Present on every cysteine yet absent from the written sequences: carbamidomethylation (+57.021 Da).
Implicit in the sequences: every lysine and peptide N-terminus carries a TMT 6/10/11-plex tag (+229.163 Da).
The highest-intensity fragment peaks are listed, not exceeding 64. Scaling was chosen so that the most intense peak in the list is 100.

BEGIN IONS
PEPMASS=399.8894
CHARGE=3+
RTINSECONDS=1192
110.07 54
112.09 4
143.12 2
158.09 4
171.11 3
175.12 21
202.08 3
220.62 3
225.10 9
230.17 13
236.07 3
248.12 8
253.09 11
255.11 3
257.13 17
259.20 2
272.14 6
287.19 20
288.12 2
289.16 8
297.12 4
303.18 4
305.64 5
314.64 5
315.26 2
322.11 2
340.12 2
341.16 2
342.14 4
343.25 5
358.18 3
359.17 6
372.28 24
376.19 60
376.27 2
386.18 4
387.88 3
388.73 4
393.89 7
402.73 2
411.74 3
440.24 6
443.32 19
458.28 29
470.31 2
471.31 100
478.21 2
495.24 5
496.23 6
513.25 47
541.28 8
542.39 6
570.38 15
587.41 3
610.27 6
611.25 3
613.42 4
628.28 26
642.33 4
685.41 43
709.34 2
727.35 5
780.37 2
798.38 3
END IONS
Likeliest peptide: GLAVDHSNR (prob. 99%)
Chemical formula: C47[13C]4H85N16[15N]O16
Theoretical neutral mass: 1196.6465 Da
Precursor error: -0.1 ppm
Explained intensity: 85%
Bonds covered: 8 of 8
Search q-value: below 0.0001
Protein: EGF-like domain-containing protein (LRP2, A0ABI8A380)
Position in protein: 2239-2247
Taxon: Felis catus
Order taken from the database: none
Peaks accounted for: 175.12 (y1) | 289.16 (y2) | 376.19 (y3) | 513.25 (y4) | 257.13 (y4²⁺) | 628.28 (y5) | 314.64 (y5²⁺) | 727.35 (y6) | 798.38 (y7) | 287.19 (b1) | 471.31 (b3) | 570.38 (b4) | 685.41 (b5) | 411.74 (b6²⁺) | 158.09 (y1-NH3) | 272.14 (y2-NH3) | 358.18 (y3-H2O) | 359.17 (y3-NH3) | 495.24 (y4-H2O) | 496.23 (y4-NH3) | 248.12 (y4-H2O²⁺) | 610.27 (y5-H2O) | 611.25 (y5-NH3) | 305.64 (y5-H2O²⁺) | 709.34 (y6-H2O) | 780.37 (y7-H2O) | 402.73 (b6-H2O²⁺) | 259.20 (a1) | 372.28 (a2) | 443.32 (a3) | 542.39 (a4) | 393.89 (precursor-H2O³⁺) | 143.12 (AV-CO internal) | 171.11 (AV internal) | 202.08 (SN internal) | 225.10 (HS internal) | 253.09 (DH internal) | 322.11 (DHS-H2O internal) | 340.12 (DHS internal) | 110.07 (immonium H) | 112.09 (immonium R-NH3) | 230.17 (tag ion)

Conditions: This one is from Felis catus. Digestion protease: trypsin. Acquisition instrument: Orbitrap Fusion Lumos.